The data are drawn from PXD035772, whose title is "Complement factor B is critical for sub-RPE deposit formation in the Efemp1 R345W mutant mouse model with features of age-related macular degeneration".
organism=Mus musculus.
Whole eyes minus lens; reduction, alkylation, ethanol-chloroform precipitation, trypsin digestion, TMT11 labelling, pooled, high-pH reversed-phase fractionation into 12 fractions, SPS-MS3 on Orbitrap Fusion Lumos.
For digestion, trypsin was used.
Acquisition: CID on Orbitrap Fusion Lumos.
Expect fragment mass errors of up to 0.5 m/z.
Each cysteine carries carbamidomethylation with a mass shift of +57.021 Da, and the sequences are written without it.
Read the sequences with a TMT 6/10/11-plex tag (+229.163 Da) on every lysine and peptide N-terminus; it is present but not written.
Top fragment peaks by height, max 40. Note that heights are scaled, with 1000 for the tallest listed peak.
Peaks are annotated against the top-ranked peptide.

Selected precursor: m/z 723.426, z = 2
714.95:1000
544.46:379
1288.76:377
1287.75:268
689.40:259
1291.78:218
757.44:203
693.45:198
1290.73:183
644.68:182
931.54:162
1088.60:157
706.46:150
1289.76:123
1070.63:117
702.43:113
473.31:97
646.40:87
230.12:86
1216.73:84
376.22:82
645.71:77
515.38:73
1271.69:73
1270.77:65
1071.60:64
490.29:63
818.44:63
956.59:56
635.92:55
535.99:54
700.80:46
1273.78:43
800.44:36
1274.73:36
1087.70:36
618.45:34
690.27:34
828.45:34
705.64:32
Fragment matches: y1+ +K at 376.22, y2+ +N at 490.29, y3+ +Q at 618.45, y4+ +A at 689.40, y5+ +E at 818.44, y6+ +I at 931.54, y7+ +R at 1087.70, y7++ at 544.46, b2+ +ER at 515.38, b4+ +IE at 757.44, b5+ +A at 828.45, b6+ +Q at 956.59, b7+ +N at 1070.63, y2-NH3+ at 473.31, y4+ isotope at 690.27, b7+ isotope at 1071.60
Top hit: ERIEAQNK
Chance of being right: 99%
Share of listed intensity explained: 32%
Neutral mass: 1444.837 Da